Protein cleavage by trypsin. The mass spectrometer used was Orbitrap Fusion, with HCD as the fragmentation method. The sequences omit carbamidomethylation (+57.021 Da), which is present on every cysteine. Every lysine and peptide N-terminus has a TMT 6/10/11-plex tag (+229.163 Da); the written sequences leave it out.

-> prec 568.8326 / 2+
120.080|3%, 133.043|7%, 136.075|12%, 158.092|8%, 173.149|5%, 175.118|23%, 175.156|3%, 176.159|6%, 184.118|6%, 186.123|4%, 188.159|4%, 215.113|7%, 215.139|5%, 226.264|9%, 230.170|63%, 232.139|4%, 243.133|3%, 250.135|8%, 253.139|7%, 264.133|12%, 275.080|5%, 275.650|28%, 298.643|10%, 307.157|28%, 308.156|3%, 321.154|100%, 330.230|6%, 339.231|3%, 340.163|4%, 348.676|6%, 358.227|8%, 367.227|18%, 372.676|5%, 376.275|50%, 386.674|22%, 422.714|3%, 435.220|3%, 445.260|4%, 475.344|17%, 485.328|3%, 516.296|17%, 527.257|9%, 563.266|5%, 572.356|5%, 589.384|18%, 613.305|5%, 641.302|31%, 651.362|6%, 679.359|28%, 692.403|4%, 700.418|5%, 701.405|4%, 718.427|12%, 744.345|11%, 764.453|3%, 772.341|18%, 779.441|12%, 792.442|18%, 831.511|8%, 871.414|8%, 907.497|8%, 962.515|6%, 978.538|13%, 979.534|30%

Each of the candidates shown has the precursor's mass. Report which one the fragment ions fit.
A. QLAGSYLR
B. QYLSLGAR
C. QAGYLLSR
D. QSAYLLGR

D, sequence QSAYLLGR.

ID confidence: almost certain
Peak assignments: 136.075 immonium Y | 158.092 y1-NH3 | 175.118 y1 | 215.113 y2-NH3 | 230.170 tag ion | 232.139 y2 | 330.230 a1 | 358.227 b1 | 445.260 b2 | 516.296 b3 | 651.362 a4 | 679.359 b4 | 692.403 y6 | 764.453 a5 | 779.441 y7 | 792.442 b5